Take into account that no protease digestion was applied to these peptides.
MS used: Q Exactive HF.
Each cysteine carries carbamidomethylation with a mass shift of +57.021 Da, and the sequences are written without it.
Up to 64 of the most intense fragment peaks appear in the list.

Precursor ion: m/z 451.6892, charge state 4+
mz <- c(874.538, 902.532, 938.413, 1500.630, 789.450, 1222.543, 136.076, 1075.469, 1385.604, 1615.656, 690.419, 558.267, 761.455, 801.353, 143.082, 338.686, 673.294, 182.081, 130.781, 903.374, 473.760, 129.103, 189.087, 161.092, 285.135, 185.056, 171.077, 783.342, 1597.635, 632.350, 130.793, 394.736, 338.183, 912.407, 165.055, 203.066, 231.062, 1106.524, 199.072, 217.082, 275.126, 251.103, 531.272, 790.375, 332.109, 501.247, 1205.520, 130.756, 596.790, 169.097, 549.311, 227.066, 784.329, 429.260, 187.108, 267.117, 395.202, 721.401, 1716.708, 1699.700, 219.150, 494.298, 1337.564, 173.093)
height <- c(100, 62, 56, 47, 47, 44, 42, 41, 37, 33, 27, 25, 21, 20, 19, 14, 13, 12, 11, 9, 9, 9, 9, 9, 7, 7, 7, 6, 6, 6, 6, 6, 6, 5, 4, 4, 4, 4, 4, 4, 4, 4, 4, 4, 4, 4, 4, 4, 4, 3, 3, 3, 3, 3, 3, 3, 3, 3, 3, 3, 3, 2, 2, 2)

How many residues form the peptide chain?
Peptide length = 14 residues.

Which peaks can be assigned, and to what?
Imm-Y (136.076); a2 (161.092); b2-H2O (171.077); y1 (182.081); b2 (189.087); TD-H2O internal (199.072); DD-CO internal (203.066); TD internal (217.082); DD internal (231.062); HH internal (275.126); FH internal (285.135); TDD internal (332.109); y2 (338.183); y3 (501.247); y4 (558.267); y5 (673.294); y6-H2O (783.342); y6-NH3 (784.329); y6 (801.353); y7 (938.413); y8 (1075.469); y9-NH3 (1205.520); y9 (1222.543); y10 (1385.604); y11 (1500.630); y12-H2O (1597.635); y12 (1615.656); y13 (1716.708)

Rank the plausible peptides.
STDDYFHHQDGYRY (near certain, 99%)

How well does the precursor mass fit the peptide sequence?
Calculated m/z 451.6894 implies an error of -0.4 ppm.

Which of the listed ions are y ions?
y1, y2, y3, y4, y5, y6, y7, y8, y9, y10, y11, y12 and y13.

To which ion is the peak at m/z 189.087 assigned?
The peak at m/z 189.087 comes from b2, that is, the first 2 residues (ST), charge 1+.

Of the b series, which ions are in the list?
b2.